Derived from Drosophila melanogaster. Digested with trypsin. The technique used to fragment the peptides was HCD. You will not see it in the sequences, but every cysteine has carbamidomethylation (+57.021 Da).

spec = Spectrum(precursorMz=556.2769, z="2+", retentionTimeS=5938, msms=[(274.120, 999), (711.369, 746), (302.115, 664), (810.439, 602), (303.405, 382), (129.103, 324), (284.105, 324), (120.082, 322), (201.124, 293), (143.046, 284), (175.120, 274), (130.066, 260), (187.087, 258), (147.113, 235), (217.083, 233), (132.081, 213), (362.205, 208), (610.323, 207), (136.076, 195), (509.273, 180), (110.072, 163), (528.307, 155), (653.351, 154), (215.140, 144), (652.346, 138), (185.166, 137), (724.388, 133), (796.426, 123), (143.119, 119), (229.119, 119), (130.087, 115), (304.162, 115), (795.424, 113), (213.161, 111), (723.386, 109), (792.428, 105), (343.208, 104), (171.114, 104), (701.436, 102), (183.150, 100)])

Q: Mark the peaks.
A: 147.113 -> y(1)+ +K; 362.205 -> y(3)+ +NT; 509.273 -> y(4)+ +F; 610.323 -> y(5)+ +T; 711.369 -> y(6)+ +T; 810.439 -> y(7)+ +V; 302.115 -> b(2)+ +DW; 129.103 -> y(1)-H2O+; 130.087 -> y(1)-NH3+; 792.428 -> y(7)-H2O+; 284.105 -> b(2)-H2O+; 274.120 -> a(2)+; 201.124 -> internal-VT; 120.082 -> Imm-F

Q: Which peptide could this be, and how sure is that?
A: DWVTTFNTK
Match probability: 0.99
Other contenders: none

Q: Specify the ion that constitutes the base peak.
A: The peak at m/z 274.120 is a(2)+: the first 2 residues (DW), charge 1+, minus CO.